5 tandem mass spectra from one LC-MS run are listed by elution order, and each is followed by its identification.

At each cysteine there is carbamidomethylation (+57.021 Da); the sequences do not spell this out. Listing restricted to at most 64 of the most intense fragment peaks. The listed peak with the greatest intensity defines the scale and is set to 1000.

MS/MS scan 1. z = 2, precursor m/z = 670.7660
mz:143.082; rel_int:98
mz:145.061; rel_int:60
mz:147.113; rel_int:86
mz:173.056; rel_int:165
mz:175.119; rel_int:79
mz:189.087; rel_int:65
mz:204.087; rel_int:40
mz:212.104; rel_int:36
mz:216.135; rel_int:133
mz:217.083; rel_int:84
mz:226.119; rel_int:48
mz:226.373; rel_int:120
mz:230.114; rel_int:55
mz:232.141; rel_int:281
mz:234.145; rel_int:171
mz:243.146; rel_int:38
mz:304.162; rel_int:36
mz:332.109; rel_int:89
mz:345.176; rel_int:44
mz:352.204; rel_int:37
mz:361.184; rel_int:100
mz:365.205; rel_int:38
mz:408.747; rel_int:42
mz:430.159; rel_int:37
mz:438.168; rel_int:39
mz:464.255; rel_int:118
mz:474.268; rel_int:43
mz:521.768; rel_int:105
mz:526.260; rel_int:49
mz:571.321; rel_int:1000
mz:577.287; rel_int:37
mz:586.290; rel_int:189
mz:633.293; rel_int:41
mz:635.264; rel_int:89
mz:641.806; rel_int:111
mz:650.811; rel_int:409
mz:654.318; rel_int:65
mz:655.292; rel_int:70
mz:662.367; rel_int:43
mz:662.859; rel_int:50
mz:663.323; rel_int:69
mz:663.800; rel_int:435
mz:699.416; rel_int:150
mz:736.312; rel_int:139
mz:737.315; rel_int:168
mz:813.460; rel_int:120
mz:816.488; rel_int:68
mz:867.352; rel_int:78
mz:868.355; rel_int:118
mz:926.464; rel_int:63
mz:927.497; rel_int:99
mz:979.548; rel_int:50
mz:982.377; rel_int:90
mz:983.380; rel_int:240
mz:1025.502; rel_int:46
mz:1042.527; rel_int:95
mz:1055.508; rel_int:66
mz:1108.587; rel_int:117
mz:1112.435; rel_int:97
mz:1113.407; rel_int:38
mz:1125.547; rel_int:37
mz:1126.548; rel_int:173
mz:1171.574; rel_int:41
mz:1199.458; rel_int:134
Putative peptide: AASEDMTSDEER
Estimated confidence: 90%
Modifications: none | Precursor error: -1.7 ppm | Protein's organism: Homo sapiens
Assigned peaks:
mz:143.082; rel_int:98; id:b2
mz:145.061; rel_int:60; id:?
mz:147.113; rel_int:86; id:?
mz:173.056; rel_int:165; id:?
mz:175.119; rel_int:79; id:y1
mz:189.087; rel_int:65; id:?
mz:204.087; rel_int:40; id:?
mz:212.104; rel_int:36; id:b3-H2O
mz:216.135; rel_int:133; id:?
mz:217.083; rel_int:84; id:?
mz:226.119; rel_int:48; id:?
mz:226.373; rel_int:120; id:?
mz:230.114; rel_int:55; id:b3
mz:232.141; rel_int:281; id:?
mz:234.145; rel_int:171; id:?
mz:243.146; rel_int:38; id:?
mz:304.162; rel_int:36; id:y2
mz:332.109; rel_int:89; id:?
mz:345.176; rel_int:44; id:?
mz:352.204; rel_int:37; id:?
mz:361.184; rel_int:100; id:?
mz:365.205; rel_int:38; id:?
mz:408.747; rel_int:42; id:?
mz:430.159; rel_int:37; id:?
mz:438.168; rel_int:39; id:?
mz:464.255; rel_int:118; id:?
mz:474.268; rel_int:43; id:?
mz:521.768; rel_int:105; id:?
mz:526.260; rel_int:49; id:?
mz:571.321; rel_int:1000; id:?
mz:577.287; rel_int:37; id:?
mz:586.290; rel_int:189; id:?
mz:633.293; rel_int:41; id:?
mz:635.264; rel_int:89; id:y5
mz:641.806; rel_int:111; id:?
mz:650.811; rel_int:409; id:?
mz:654.318; rel_int:65; id:?
mz:655.292; rel_int:70; id:?
mz:662.367; rel_int:43; id:?
mz:662.859; rel_int:50; id:?
mz:663.323; rel_int:69; id:?
mz:663.800; rel_int:435; id:?
mz:699.416; rel_int:150; id:?
mz:736.312; rel_int:139; id:y6
mz:737.315; rel_int:168; id:?
mz:813.460; rel_int:120; id:?
mz:816.488; rel_int:68; id:?
mz:867.352; rel_int:78; id:y7
mz:868.355; rel_int:118; id:?
mz:926.464; rel_int:63; id:?
mz:927.497; rel_int:99; id:?
mz:979.548; rel_int:50; id:?
mz:982.377; rel_int:90; id:y8
mz:983.380; rel_int:240; id:?
mz:1025.502; rel_int:46; id:?
mz:1042.527; rel_int:95; id:?
mz:1055.508; rel_int:66; id:?
mz:1108.587; rel_int:117; id:?
mz:1112.435; rel_int:97; id:?
mz:1113.407; rel_int:38; id:?
mz:1125.547; rel_int:37; id:?
mz:1126.548; rel_int:173; id:?
mz:1171.574; rel_int:41; id:?
mz:1199.458; rel_int:134; id:?

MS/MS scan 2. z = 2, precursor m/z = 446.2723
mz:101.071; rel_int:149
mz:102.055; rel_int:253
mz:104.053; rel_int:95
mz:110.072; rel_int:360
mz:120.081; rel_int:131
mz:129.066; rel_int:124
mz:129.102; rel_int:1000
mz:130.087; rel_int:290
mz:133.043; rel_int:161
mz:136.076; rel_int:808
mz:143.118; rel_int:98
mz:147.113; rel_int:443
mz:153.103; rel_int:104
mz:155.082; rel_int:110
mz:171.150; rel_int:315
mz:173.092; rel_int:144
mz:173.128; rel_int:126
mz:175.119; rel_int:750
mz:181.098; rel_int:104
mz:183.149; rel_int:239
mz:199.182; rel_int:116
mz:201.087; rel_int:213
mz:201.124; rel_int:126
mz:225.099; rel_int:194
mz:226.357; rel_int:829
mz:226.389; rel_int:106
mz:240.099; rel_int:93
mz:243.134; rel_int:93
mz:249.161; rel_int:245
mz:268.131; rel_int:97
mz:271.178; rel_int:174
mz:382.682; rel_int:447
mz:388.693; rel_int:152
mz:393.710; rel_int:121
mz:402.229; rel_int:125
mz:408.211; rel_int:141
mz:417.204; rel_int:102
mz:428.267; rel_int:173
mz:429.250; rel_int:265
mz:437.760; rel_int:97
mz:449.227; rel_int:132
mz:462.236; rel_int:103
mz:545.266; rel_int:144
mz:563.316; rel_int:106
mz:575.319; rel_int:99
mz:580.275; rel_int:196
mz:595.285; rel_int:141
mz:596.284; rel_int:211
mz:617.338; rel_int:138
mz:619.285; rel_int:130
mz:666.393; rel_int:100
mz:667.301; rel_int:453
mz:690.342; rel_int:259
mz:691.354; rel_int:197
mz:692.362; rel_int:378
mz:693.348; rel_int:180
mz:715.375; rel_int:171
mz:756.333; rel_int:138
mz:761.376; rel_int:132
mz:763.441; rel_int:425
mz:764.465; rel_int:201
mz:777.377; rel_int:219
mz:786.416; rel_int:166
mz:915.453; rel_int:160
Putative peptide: KSLLATMK
Estimated confidence: 90%
Modifications: none | Precursor error: +4.6 ppm | Protein's organism: Homo sapiens
Assigned peaks:
mz:101.071; rel_int:149; id:?
mz:102.055; rel_int:253; id:?
mz:104.053; rel_int:95; id:imm. M
mz:110.072; rel_int:360; id:?
mz:120.081; rel_int:131; id:?
mz:129.066; rel_int:124; id:?
mz:129.102; rel_int:1000; id:y1-H2O
mz:130.087; rel_int:290; id:y1-NH3
mz:133.043; rel_int:161; id:?
mz:136.076; rel_int:808; id:?
mz:143.118; rel_int:98; id:?
mz:147.113; rel_int:443; id:y1
mz:153.103; rel_int:104; id:?
mz:155.082; rel_int:110; id:?
mz:171.150; rel_int:315; id:?
mz:173.092; rel_int:144; id:?
mz:173.128; rel_int:126; id:?
mz:175.119; rel_int:750; id:?
mz:181.098; rel_int:104; id:?
mz:183.149; rel_int:239; id:?
mz:199.182; rel_int:116; id:?
mz:201.087; rel_int:213; id:?
mz:201.124; rel_int:126; id:?
mz:225.099; rel_int:194; id:?
mz:226.357; rel_int:829; id:?
mz:226.389; rel_int:106; id:?
mz:240.099; rel_int:93; id:?
mz:243.134; rel_int:93; id:?
mz:249.161; rel_int:245; id:?
mz:268.131; rel_int:97; id:?
mz:271.178; rel_int:174; id:?
mz:382.682; rel_int:447; id:?
mz:388.693; rel_int:152; id:?
mz:393.710; rel_int:121; id:?
mz:402.229; rel_int:125; id:?
mz:408.211; rel_int:141; id:?
mz:417.204; rel_int:102; id:?
mz:428.267; rel_int:173; id:?
mz:429.250; rel_int:265; id:?
mz:437.760; rel_int:97; id:parent-NH3^2
mz:449.227; rel_int:132; id:?
mz:462.236; rel_int:103; id:?
mz:545.266; rel_int:144; id:?
mz:563.316; rel_int:106; id:y5
mz:575.319; rel_int:99; id:?
mz:580.275; rel_int:196; id:?
mz:595.285; rel_int:141; id:?
mz:596.284; rel_int:211; id:?
mz:617.338; rel_int:138; id:?
mz:619.285; rel_int:130; id:?
mz:666.393; rel_int:100; id:?
mz:667.301; rel_int:453; id:?
mz:690.342; rel_int:259; id:?
mz:691.354; rel_int:197; id:?
mz:692.362; rel_int:378; id:?
mz:693.348; rel_int:180; id:?
mz:715.375; rel_int:171; id:?
mz:756.333; rel_int:138; id:?
mz:761.376; rel_int:132; id:?
mz:763.441; rel_int:425; id:y7
mz:764.465; rel_int:201; id:?
mz:777.377; rel_int:219; id:?
mz:786.416; rel_int:166; id:?
mz:915.453; rel_int:160; id:?
Probably mixed in: IKEQCPLEAGLHSSSK, 4+, precursor 446.73. Ions: y4 408.21, y5 545.27, y7 715.38, y8 786.42, y9 915.45

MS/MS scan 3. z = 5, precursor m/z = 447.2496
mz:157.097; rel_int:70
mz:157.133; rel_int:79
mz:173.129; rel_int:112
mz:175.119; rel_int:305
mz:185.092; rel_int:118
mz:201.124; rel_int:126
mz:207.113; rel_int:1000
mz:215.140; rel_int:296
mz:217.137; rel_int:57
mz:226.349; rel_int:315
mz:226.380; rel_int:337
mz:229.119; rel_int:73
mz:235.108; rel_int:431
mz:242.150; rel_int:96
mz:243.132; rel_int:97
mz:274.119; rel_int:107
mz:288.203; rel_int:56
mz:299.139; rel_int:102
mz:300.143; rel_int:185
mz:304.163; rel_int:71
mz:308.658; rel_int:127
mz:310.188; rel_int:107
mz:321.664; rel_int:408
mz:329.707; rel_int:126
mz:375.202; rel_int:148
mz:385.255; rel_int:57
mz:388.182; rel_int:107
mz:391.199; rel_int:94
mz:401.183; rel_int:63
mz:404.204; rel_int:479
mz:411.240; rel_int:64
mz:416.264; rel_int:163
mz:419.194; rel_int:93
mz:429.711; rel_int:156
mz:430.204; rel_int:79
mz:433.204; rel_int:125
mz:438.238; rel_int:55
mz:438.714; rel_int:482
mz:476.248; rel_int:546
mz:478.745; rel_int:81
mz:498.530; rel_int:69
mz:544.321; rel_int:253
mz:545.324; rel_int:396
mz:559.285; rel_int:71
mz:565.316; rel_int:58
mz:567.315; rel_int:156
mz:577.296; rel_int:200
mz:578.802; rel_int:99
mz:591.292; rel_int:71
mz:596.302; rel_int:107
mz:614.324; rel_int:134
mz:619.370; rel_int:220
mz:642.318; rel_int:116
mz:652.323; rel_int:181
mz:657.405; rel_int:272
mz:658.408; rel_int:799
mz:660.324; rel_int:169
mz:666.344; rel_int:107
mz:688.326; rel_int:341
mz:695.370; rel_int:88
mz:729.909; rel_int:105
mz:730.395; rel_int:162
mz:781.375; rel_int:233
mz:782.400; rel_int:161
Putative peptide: LEPSLPHPHHQVLQPHLPR
Estimated confidence: 90%
Modifications: none | Precursor error: +1.8 ppm | Protein's organism: Homo sapiens
Assigned peaks:
mz:157.097; rel_int:70; id:?
mz:157.133; rel_int:79; id:?
mz:173.129; rel_int:112; id:?
mz:175.119; rel_int:305; id:y1
mz:185.092; rel_int:118; id:?
mz:201.124; rel_int:126; id:?
mz:207.113; rel_int:1000; id:?
mz:215.140; rel_int:296; id:a2
mz:217.137; rel_int:57; id:?
mz:226.349; rel_int:315; id:?
mz:226.380; rel_int:337; id:?
mz:229.119; rel_int:73; id:?
mz:235.108; rel_int:431; id:?
mz:242.150; rel_int:96; id:?
mz:243.132; rel_int:97; id:b2
mz:274.119; rel_int:107; id:?
mz:288.203; rel_int:56; id:?
mz:299.139; rel_int:102; id:?
mz:300.143; rel_int:185; id:?
mz:304.163; rel_int:71; id:?
mz:308.658; rel_int:127; id:?
mz:310.188; rel_int:107; id:y5^2
mz:321.664; rel_int:408; id:?
mz:329.707; rel_int:126; id:?
mz:375.202; rel_int:148; id:?
mz:385.255; rel_int:57; id:y3
mz:388.182; rel_int:107; id:?
mz:391.199; rel_int:94; id:?
mz:401.183; rel_int:63; id:?
mz:404.204; rel_int:479; id:?
mz:411.240; rel_int:64; id:?
mz:416.264; rel_int:163; id:?
mz:419.194; rel_int:93; id:?
mz:429.711; rel_int:156; id:?
mz:430.204; rel_int:79; id:?
mz:433.204; rel_int:125; id:?
mz:438.238; rel_int:55; id:?
mz:438.714; rel_int:482; id:?
mz:476.248; rel_int:546; id:?
mz:478.745; rel_int:81; id:?
mz:498.530; rel_int:69; id:?
mz:544.321; rel_int:253; id:y9^2
mz:545.324; rel_int:396; id:?
mz:559.285; rel_int:71; id:?
mz:565.316; rel_int:58; id:?
mz:567.315; rel_int:156; id:?
mz:577.296; rel_int:200; id:?
mz:578.802; rel_int:99; id:?
mz:591.292; rel_int:71; id:?
mz:596.302; rel_int:107; id:?
mz:614.324; rel_int:134; id:?
mz:619.370; rel_int:220; id:y5
mz:642.318; rel_int:116; id:?
mz:652.323; rel_int:181; id:?
mz:657.405; rel_int:272; id:?
mz:658.408; rel_int:799; id:?
mz:660.324; rel_int:169; id:?
mz:666.344; rel_int:107; id:?
mz:688.326; rel_int:341; id:?
mz:695.370; rel_int:88; id:?
mz:729.909; rel_int:105; id:y12^2
mz:730.395; rel_int:162; id:y6-NH3
mz:781.375; rel_int:233; id:?
mz:782.400; rel_int:161; id:?

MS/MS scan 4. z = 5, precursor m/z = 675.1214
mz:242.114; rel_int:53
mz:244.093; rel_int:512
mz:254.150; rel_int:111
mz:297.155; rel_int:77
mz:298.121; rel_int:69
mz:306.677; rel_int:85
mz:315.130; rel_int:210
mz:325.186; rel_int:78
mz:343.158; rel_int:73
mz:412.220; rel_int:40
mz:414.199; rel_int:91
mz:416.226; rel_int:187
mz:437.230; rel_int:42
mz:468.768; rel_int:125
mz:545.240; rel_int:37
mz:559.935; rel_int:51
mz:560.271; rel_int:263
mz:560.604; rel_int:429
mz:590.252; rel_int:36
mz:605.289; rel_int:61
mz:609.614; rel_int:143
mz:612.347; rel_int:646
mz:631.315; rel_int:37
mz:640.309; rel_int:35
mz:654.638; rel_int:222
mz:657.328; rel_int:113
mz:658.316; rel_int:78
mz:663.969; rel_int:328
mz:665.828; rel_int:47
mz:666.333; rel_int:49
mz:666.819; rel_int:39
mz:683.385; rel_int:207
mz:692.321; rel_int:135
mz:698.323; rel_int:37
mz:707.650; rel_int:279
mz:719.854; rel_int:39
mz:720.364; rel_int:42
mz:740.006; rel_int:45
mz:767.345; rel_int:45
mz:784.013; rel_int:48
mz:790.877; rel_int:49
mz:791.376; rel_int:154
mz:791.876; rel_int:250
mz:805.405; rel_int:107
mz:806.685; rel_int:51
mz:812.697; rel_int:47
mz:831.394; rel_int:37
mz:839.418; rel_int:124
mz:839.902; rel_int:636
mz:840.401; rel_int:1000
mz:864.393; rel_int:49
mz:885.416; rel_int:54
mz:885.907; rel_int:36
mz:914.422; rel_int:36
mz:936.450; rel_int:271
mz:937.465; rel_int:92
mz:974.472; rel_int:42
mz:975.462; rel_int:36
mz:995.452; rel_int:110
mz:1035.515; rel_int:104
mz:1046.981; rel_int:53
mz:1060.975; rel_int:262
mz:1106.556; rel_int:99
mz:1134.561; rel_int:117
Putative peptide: RGGHHRPDSSTLHTDDGYMPMSPGVAPVPSGR
Estimated confidence: 90%
Modifications: none | Precursor error: +0.7 ppm | Protein's organism: Homo sapiens
Assigned peaks:
mz:242.114; rel_int:53; id:SPG internal
mz:244.093; rel_int:512; id:?
mz:254.150; rel_int:111; id:PGV internal
mz:297.155; rel_int:77; id:?
mz:298.121; rel_int:69; id:?
mz:306.677; rel_int:85; id:y6^2
mz:315.130; rel_int:210; id:?
mz:325.186; rel_int:78; id:PGVA internal
mz:343.158; rel_int:73; id:?
mz:412.220; rel_int:40; id:?
mz:414.199; rel_int:91; id:?
mz:416.226; rel_int:187; id:y4
mz:437.230; rel_int:42; id:?
mz:468.768; rel_int:125; id:y10^2
mz:545.240; rel_int:37; id:?
mz:559.935; rel_int:51; id:?
mz:560.271; rel_int:263; id:?
mz:560.604; rel_int:429; id:?
mz:590.252; rel_int:36; id:?
mz:605.289; rel_int:61; id:?
mz:609.614; rel_int:143; id:b17^3
mz:612.347; rel_int:646; id:y6
mz:631.315; rel_int:37; id:?
mz:640.309; rel_int:35; id:?
mz:654.638; rel_int:222; id:?
mz:657.328; rel_int:113; id:?
mz:658.316; rel_int:78; id:?
mz:663.969; rel_int:328; id:b18^3
mz:665.828; rel_int:47; id:?
mz:666.333; rel_int:49; id:?
mz:666.819; rel_int:39; id:?
mz:683.385; rel_int:207; id:y7
mz:692.321; rel_int:135; id:?
mz:698.323; rel_int:37; id:?
mz:707.650; rel_int:279; id:b19^3
mz:719.854; rel_int:39; id:b13^2
mz:720.364; rel_int:42; id:?
mz:740.006; rel_int:45; id:b20^3
mz:767.345; rel_int:45; id:?
mz:784.013; rel_int:48; id:?
mz:790.877; rel_int:49; id:?
mz:791.376; rel_int:154; id:y23^3
mz:791.876; rel_int:250; id:?
mz:805.405; rel_int:107; id:?
mz:806.685; rel_int:51; id:?
mz:812.697; rel_int:47; id:b22^3
mz:831.394; rel_int:37; id:?
mz:839.418; rel_int:124; id:?
mz:839.902; rel_int:636; id:?
mz:840.401; rel_int:1000; id:?
mz:864.393; rel_int:49; id:?
mz:885.416; rel_int:54; id:b16^2
mz:885.907; rel_int:36; id:?
mz:914.422; rel_int:36; id:?
mz:936.450; rel_int:271; id:?
mz:937.465; rel_int:92; id:?
mz:974.472; rel_int:42; id:?
mz:975.462; rel_int:36; id:?
mz:995.452; rel_int:110; id:b18^2
mz:1035.515; rel_int:104; id:?
mz:1046.981; rel_int:53; id:?
mz:1060.975; rel_int:262; id:b19^2
mz:1106.556; rel_int:99; id:?
mz:1134.561; rel_int:117; id:?

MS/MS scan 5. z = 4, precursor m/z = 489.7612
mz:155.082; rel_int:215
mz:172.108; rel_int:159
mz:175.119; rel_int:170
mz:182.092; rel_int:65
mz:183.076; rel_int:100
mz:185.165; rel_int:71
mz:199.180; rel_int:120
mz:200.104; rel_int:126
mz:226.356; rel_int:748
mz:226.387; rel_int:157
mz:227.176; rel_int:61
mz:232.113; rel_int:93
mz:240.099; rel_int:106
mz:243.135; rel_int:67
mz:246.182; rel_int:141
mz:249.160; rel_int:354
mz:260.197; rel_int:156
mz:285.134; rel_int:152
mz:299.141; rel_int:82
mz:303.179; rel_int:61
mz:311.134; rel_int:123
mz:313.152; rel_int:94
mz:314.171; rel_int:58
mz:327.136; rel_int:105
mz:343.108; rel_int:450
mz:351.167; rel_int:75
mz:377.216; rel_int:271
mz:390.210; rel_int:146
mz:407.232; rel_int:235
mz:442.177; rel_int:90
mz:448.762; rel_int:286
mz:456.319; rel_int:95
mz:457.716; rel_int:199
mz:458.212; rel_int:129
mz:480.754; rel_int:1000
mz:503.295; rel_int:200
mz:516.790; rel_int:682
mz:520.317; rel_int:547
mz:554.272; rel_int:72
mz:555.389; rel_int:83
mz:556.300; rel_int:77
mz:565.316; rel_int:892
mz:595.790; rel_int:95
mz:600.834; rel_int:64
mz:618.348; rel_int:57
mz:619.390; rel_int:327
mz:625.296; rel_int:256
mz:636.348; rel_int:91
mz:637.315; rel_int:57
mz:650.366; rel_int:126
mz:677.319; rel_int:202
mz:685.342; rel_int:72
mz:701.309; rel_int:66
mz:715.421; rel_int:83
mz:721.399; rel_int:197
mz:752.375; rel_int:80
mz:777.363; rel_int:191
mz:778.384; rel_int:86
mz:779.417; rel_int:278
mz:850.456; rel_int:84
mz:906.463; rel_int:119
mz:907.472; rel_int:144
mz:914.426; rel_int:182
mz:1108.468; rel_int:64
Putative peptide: EALLEEAAPPAEVHRPAR
Estimated confidence: 90%
Modifications: none | Precursor error: -3.5 ppm | Protein's organism: Homo sapiens
Assigned peaks:
mz:155.082; rel_int:215; id:?
mz:172.108; rel_int:159; id:y3^2
mz:175.119; rel_int:170; id:y1
mz:182.092; rel_int:65; id:?
mz:183.076; rel_int:100; id:b2-H2O
mz:185.165; rel_int:71; id:?
mz:199.180; rel_int:120; id:?
mz:200.104; rel_int:126; id:?
mz:226.356; rel_int:748; id:?
mz:226.387; rel_int:157; id:?
mz:227.176; rel_int:61; id:?
mz:232.113; rel_int:93; id:?
mz:240.099; rel_int:106; id:?
mz:243.135; rel_int:67; id:?
mz:246.182; rel_int:141; id:?
mz:249.160; rel_int:354; id:?
mz:260.197; rel_int:156; id:?
mz:285.134; rel_int:152; id:?
mz:299.141; rel_int:82; id:?
mz:303.179; rel_int:61; id:?
mz:311.134; rel_int:123; id:?
mz:313.152; rel_int:94; id:?
mz:314.171; rel_int:58; id:b3
mz:327.136; rel_int:105; id:?
mz:343.108; rel_int:450; id:?
mz:351.167; rel_int:75; id:?
mz:377.216; rel_int:271; id:y10^3
mz:390.210; rel_int:146; id:?
mz:407.232; rel_int:235; id:?
mz:442.177; rel_int:90; id:?
mz:448.762; rel_int:286; id:?
mz:456.319; rel_int:95; id:?
mz:457.716; rel_int:199; id:?
mz:458.212; rel_int:129; id:?
mz:480.754; rel_int:1000; id:?
mz:503.295; rel_int:200; id:?
mz:516.790; rel_int:682; id:y9^2
mz:520.317; rel_int:547; id:?
mz:554.272; rel_int:72; id:?
mz:555.389; rel_int:83; id:?
mz:556.300; rel_int:77; id:b5
mz:565.316; rel_int:892; id:y10^2
mz:595.790; rel_int:95; id:?
mz:600.834; rel_int:64; id:y11^2
mz:618.348; rel_int:57; id:?
mz:619.390; rel_int:327; id:?
mz:625.296; rel_int:256; id:?
mz:636.348; rel_int:91; id:y12^2
mz:637.315; rel_int:57; id:?
mz:650.366; rel_int:126; id:?
mz:677.319; rel_int:202; id:?
mz:685.342; rel_int:72; id:b6
mz:701.309; rel_int:66; id:?
mz:715.421; rel_int:83; id:?
mz:721.399; rel_int:197; id:?
mz:752.375; rel_int:80; id:?
mz:777.363; rel_int:191; id:?
mz:778.384; rel_int:86; id:?
mz:779.417; rel_int:278; id:?
mz:850.456; rel_int:84; id:?
mz:906.463; rel_int:119; id:b9-H2O
mz:907.472; rel_int:144; id:?
mz:914.426; rel_int:182; id:?
mz:1108.468; rel_int:64; id:?
Probably mixed in: QACVLM(+15.99)IK, 2+, precursor 489.76. Ions: b2 200.10, y2 260.20, y3 407.23, y4 520.32, y5 619.39, y6 779.42, y7 850.46

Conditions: The biological source of the sample is Homo sapiens. The study tests whether a molecular glue-based PROTAC (CV2a), linking a 14-3-3/ERα stabilizer to a VHL ligand, stabilizes the 14-3-3/ERα complex in cells. MCF7 cells were treated with vehicle (DMSO) or 10 µM CV2a for 6 or 24 h, and endogenous 14-3-3 was immunoprecipitated and its interactors were profiled by label-free LC-MS/MS. Pan-14-3-3 antibody immunoprecipitation from 1 mg lysate on protein A/G magnetic beads, on-bead trypsin digestion, C18 desalting; nanoLC C18 50 cm, 68 min gradient, Orbitrap Exploris 480, DDA HCD positive mode. The sample: strain: MCF7; material: cells; extract: pan-14-3-3 immunoprecipitation. The proteins had been digested by trypsin. Run on Orbitrap Exploris 480, fragmented with HCD.